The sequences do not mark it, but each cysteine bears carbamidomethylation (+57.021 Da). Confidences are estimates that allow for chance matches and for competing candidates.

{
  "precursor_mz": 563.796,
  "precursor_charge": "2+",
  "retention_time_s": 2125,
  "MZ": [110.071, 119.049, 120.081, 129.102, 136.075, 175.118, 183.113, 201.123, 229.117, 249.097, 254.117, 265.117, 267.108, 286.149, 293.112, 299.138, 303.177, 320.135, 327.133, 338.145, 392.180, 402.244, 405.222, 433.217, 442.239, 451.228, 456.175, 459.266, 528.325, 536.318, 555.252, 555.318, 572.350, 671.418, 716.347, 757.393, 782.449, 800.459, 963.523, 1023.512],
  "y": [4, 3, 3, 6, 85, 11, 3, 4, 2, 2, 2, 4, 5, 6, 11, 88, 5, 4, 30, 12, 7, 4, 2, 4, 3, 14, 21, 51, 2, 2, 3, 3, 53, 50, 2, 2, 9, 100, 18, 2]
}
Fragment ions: 175.118 y1; 303.177 y2; 402.244 y3; 459.266 y4; 572.350 y5; 671.418 y6; 800.459 y7; 963.523 y8; 327.133 b2; 456.175 b3; 286.149 y2-NH3; 442.239 y4-NH3; 555.318 y5-NH3; 782.449 y7-H2O; 299.138 a2; 201.123 int. EV-CO; 229.117 int. EV; 265.117 int. YE-CO; 293.112 int. YE; 392.180 int. YEV; 136.075 imm Y
Candidate sequences:
* YYEVLGVQR, probability 99%
Mods: none; Elemental formula: C52H79N13O15; Source protein: DnaJ homolog subfamily B member 6 (DNAJB6, O75190); Organism: Homo sapiens; Observed mass: 1125.577 Da; Residues whose order the peaks leave open: none

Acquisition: organism=Homo sapiens. Spectra were acquired by HCD fragmentation.